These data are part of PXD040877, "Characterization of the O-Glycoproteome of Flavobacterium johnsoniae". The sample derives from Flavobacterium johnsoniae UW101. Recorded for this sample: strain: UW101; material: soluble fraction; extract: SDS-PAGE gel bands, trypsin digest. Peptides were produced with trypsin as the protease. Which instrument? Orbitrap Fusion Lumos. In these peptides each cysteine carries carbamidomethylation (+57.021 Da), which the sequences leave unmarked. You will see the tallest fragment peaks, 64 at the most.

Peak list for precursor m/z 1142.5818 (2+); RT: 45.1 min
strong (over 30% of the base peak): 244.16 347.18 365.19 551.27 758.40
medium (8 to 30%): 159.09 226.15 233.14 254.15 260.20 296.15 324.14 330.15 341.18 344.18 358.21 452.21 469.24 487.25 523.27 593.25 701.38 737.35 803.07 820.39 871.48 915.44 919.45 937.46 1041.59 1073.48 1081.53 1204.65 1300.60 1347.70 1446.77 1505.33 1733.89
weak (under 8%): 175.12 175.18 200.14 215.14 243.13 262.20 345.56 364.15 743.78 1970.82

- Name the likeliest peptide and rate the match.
  NLHWWTVE(+14.02)YGLIGTIENPK - probable, 90%

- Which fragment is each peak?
  159.09 Imm-W, 200.14 a2, 215.14 TI internal, 226.15 y2-H2O, 243.13 VE(+14.02) internal, 244.16 y2, 296.15 HW-CO internal, 324.14 HW internal, 341.18 y3-NH3, 344.18 TVE(+14.02) internal, 347.18 b3-H2O, 358.21 y3, 364.15 E(+14.02)YG internal, 365.19 b3, 469.24 y4-H2O, 487.25 y4, 523.27 a4, 551.27 b4, 701.38 y6, 737.35 b5, 758.40 y7, 820.39 b6-H2O, 871.48 y8, 919.45 b7-H2O, 937.46 b7, 1041.59 y10, 1204.65 y11, 1300.60 b10, 1347.70 y12, 1446.77 y13, 1733.89 y15

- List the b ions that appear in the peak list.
  b3, b4, b5, b7 and b10.